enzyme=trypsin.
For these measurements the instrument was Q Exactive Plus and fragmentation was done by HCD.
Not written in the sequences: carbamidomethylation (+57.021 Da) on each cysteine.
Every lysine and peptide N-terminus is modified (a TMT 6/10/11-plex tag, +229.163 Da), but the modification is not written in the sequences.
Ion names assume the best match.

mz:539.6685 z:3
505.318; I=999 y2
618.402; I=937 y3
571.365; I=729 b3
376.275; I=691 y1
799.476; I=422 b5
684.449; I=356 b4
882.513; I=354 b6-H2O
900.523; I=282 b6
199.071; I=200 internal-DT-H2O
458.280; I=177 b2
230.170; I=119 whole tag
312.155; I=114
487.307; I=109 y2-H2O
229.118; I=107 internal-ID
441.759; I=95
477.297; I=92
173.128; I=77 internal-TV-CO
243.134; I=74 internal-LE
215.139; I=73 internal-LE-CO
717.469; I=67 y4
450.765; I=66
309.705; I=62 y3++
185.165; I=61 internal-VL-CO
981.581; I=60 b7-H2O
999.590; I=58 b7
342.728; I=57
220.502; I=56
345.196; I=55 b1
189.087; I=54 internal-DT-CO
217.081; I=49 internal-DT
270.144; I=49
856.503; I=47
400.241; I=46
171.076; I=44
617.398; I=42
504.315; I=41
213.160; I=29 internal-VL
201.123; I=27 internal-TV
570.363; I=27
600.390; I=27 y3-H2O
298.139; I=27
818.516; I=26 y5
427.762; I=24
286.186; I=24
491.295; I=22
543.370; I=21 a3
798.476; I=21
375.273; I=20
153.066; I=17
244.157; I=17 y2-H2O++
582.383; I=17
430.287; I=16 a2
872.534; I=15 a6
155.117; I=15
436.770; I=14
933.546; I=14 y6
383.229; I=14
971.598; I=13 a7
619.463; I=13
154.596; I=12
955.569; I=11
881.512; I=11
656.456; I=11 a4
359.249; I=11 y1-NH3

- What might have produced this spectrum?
  - DLLIDTVLEK, 99%

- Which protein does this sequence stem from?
  Phosphate acetyltransferase (E8L03_10970, A0ABX6NIH9), residues 89 to 98 (other genes whose proteins hold it: 1).

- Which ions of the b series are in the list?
  b1, b2, b3, b4, b5, b6 and b7.

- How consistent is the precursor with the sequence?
  By calculation the m/z is 539.6673, which means an error of +2.1 ppm.

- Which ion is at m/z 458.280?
  Identity of m/z 458.280: b2 - the first 2 residues (DL), charge 1+.